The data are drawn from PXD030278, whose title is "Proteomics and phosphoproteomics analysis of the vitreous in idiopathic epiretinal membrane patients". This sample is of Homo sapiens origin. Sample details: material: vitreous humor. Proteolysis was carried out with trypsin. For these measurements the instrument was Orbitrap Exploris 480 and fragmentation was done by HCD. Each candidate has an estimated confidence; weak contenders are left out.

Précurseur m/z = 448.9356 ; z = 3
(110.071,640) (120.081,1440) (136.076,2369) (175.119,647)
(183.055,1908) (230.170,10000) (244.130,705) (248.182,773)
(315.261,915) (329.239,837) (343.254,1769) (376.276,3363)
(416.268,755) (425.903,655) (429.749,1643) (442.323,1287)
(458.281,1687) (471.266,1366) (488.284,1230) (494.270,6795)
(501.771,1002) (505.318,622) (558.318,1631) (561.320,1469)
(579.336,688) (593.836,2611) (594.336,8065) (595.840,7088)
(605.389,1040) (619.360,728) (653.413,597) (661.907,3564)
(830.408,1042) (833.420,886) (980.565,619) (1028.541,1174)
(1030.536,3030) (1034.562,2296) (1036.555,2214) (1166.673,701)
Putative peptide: none found